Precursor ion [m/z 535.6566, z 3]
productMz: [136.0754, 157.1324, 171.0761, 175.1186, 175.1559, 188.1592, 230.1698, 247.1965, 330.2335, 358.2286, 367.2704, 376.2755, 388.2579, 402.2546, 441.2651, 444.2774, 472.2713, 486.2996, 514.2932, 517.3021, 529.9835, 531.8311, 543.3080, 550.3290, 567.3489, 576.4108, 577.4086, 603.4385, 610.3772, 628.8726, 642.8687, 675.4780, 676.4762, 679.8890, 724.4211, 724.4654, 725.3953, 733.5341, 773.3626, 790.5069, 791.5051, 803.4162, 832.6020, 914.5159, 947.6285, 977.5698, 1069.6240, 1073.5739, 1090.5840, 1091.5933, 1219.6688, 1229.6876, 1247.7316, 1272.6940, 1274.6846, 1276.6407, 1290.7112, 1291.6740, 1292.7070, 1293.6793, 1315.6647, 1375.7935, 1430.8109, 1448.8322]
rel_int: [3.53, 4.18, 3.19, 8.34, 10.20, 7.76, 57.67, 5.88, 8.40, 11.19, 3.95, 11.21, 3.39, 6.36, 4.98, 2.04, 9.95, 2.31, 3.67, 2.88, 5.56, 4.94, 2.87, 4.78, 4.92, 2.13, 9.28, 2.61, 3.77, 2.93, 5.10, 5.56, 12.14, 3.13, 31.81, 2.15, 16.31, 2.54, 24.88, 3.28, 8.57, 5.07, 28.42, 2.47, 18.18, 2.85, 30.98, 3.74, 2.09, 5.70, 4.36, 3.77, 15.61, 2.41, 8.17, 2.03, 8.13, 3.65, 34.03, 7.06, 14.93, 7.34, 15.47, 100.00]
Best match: (+229.16)-QNADDVK(+229.16)K(+229.16) - 99%
Mods: a TMT 6/10/11-plex tag on the N-terminus, a TMT 6/10/11-plex tag on K7 and a TMT 6/10/11-plex tag on K8 | Formula: C61[13C]12H124N15[15N]3O21 | Theoretical neutral mass: 1603.9502 Da | Precursor mass error: -1.4 ppm | Share of listed intensity explained: 33% | Bonds covered: 7 of 7 | Species: Mus musculus
Fragment annotation: 230.1698 = intact tag; 330.2335 = a_1+; 358.2286 = b_1+; 367.2704 = y_2++; 376.2755 = y_1+; 444.2774 = a_2+; 472.2713 = b_2+; 529.9835 = precursor-NH3+++; 531.8311 = y_5++; 543.3080 = b_3+; 567.3489 = y_6++; 733.5341 = y_2+; 773.3626 = b_5+; 832.6020 = y_3+; 947.6285 = y_4+; 1229.6876 = b_7+; 1247.7316 = y_7+

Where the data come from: Derived from Mus musculus. The sample: strain: C57BL/6J; genotype: wild type. Proteins were cut into peptides with trypsin. Acquisition was done on Orbitrap Fusion Lumos.